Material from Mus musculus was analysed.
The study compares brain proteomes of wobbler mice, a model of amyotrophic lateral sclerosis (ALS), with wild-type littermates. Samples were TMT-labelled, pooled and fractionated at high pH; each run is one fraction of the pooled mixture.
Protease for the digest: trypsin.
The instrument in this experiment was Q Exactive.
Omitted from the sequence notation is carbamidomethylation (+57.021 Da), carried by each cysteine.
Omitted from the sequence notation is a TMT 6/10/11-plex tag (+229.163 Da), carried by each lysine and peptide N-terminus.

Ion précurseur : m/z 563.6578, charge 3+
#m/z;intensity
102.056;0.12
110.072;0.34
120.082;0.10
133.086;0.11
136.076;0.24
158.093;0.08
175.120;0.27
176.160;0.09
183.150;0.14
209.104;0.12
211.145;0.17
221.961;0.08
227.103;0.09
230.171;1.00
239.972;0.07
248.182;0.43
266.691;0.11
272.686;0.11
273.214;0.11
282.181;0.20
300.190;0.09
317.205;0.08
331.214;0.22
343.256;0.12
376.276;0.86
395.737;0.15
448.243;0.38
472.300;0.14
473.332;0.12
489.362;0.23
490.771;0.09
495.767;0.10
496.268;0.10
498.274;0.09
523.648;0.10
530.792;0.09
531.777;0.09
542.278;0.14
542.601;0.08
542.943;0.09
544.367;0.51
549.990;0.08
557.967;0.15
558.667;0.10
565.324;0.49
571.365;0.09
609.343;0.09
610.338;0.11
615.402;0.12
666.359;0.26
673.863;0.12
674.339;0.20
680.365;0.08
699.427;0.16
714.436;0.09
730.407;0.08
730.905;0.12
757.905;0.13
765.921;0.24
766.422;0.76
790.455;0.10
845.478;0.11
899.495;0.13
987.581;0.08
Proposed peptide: LEVQAEEERK
Probability correct: 0.99
PTMs: only the fixed ones
Calculated monoisotopic mass: 1687.9510 Da
Error: +0.3 ppm
Explained intensity: 31%
Backbone bonds with an ion: 8 of 9
Source protein: Pinin (Pnn, O35691)
Protein's organism: Mus musculus
Precursor neutral mass: 1687.952 Da
Order not shown by the fragments: A5-E6
What each peak is: 376.28 -> y1 | 266.69 -> y2^2+ | 331.21 -> y3^2+ | 790.46 -> y4 | 395.74 -> y4^2+ | 495.77 -> y6^2+ | 609.34 -> y8^2+ | 673.86 -> y9^2+ | 343.26 -> b1 | 472.30 -> b2 | 571.37 -> b3 | 699.43 -> b4 | 899.50 -> b6 | 102.06 -> imm(E) | 230.17 -> intact tag | 496.27 -> y6^2+ 13C